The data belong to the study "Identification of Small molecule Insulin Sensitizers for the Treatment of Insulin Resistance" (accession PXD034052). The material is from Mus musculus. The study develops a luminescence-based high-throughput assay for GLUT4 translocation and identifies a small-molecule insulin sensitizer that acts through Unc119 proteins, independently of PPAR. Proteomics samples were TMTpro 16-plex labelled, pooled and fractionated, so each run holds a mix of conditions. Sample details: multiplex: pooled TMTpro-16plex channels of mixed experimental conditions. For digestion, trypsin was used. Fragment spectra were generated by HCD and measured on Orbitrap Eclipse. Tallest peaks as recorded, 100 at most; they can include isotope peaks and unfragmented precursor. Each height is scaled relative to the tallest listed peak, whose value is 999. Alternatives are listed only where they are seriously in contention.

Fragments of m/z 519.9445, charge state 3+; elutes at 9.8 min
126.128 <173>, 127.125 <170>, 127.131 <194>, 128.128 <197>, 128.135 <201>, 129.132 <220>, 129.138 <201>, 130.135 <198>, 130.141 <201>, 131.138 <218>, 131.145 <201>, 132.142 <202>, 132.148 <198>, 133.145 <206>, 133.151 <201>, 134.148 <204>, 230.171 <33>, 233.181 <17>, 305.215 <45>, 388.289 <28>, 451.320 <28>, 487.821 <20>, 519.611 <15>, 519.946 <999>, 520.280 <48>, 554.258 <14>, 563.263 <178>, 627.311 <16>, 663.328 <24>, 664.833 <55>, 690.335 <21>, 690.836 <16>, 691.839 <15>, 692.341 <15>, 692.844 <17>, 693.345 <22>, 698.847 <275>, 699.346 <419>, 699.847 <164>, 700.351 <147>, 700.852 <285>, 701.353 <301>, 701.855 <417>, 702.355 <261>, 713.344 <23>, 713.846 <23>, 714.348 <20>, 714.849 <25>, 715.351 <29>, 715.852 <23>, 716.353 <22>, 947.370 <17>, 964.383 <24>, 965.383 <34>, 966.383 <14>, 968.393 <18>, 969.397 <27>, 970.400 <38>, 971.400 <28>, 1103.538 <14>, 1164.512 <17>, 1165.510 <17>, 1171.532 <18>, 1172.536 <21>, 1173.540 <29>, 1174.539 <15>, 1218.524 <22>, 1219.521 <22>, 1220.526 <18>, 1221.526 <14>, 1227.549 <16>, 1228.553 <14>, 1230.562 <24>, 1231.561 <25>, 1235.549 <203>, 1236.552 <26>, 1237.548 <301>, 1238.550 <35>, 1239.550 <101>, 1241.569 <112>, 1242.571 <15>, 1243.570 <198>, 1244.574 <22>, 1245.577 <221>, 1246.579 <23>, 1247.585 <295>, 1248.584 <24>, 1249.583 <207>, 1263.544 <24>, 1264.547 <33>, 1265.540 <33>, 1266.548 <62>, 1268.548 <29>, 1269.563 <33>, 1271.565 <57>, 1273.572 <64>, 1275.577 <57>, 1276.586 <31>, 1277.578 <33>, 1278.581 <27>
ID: no peptide assigned
Neutral mass: 1556.812 Da